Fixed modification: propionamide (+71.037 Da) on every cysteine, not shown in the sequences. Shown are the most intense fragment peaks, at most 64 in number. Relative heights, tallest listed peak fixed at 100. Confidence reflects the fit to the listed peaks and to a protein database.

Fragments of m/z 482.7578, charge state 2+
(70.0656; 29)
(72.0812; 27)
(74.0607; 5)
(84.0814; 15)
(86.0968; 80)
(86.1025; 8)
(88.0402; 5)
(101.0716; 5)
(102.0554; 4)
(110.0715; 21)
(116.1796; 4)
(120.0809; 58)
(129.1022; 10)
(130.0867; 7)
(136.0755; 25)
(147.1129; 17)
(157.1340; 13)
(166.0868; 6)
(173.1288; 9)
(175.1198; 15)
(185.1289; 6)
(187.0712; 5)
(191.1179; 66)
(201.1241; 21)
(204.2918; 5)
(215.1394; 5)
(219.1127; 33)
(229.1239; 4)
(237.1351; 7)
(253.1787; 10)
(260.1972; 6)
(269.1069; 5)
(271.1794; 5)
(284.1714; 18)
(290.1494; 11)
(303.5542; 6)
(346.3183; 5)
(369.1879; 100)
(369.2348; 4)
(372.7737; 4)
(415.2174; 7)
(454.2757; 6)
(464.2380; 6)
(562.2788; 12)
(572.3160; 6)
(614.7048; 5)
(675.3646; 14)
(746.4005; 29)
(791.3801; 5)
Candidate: AFALFMHK
Chance of being right: 99%
Next best: n/a
Molecular formula: C47H69N11O9S | Theoretical neutral mass: 963.5000 Da | Precursor mass error: +1.0 ppm | Matched intensity: 53% | Cleavages seen: 5 of 7 | Protein: Uridine phosphorylase (UPP2, A0AAF6DLQ4)
Assignments:
(70.0656; 29) unknown
(72.0812; 27) unknown
(74.0607; 5) unknown
(84.0814; 15) immonium K-NH3
(86.0968; 80) immonium L/I
(86.1025; 8) unknown
(88.0402; 5) unknown
(101.0716; 5) unknown
(102.0554; 4) unknown
(110.0715; 21) immonium H
(116.1796; 4) unknown
(120.0809; 58) immonium F
(129.1022; 10) y1-H2O
(130.0867; 7) y1-NH3
(136.0755; 25) unknown
(147.1129; 17) y1
(157.1340; 13) internal AL-CO
(166.0868; 6) unknown
(173.1288; 9) unknown
(175.1198; 15) unknown
(185.1289; 6) internal AL
(187.0712; 5) unknown
(191.1179; 66) a2
(201.1241; 21) unknown
(204.2918; 5) unknown
(215.1394; 5) unknown
(219.1127; 33) b2
(229.1239; 4) unknown
(237.1351; 7) unknown
(253.1787; 10) unknown
(260.1972; 6) unknown
(269.1069; 5) internal MH
(271.1794; 5) unknown
(284.1714; 18) y2
(290.1494; 11) b3
(303.5542; 6) unknown
(346.3183; 5) unknown
(369.1879; 100) unknown
(369.2348; 4) unknown
(372.7737; 4) unknown
(415.2174; 7) unknown
(454.2757; 6) unknown
(464.2380; 6) unknown
(562.2788; 12) y4
(572.3160; 6) unknown
(614.7048; 5) unknown
(675.3646; 14) y5
(746.4005; 29) y6
(791.3801; 5) unknown

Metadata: Organism(s): Bos taurus. Recorded for this sample: strain: German Holstein; material: kidney cortex and medulla; medium: total mixed ration, 15% crude protein. The proteins had been digested by trypsin. Spectra were acquired on Q Exactive HF.